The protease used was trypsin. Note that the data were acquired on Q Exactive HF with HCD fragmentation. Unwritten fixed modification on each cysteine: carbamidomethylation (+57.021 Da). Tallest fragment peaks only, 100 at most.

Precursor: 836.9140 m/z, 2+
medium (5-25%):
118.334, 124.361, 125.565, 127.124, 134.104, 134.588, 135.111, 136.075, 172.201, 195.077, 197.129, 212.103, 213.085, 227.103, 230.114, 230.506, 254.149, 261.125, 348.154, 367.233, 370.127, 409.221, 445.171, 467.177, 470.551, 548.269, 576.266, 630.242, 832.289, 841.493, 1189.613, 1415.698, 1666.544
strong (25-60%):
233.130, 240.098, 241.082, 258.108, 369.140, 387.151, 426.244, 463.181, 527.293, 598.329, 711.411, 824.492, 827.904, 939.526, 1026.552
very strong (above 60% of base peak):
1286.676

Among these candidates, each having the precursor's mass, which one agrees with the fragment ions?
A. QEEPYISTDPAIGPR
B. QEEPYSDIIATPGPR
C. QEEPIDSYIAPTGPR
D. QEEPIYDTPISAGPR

B, which is QEEPYSDIIATPGPR. Matched b and y ions by option: 6 for A, 12 for B, 8 for C and 5 for D.

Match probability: 99%
Annotation:
136.075 → imm Y
227.103 → internal EP
230.114 → a2
240.098 → b2-H2O
241.082 → b2-NH3
258.108 → b2
348.154 → internal PYS
369.140 → b3-H2O
370.127 → b3-NH3
387.151 → b3
409.221 → y4-NH3
426.244 → y4
463.181 → internal PYSD
467.177 → b4-NH3
527.293 → y5
576.266 → internal PYSDI
598.329 → y6
630.242 → b5-NH3
711.411 → y7
824.492 → y8
827.904 → prec-H2O²⁺
832.289 → b7-NH3
939.526 → y9
1026.552 → y10
1189.613 → y11
1286.676 → y12
1415.698 → y13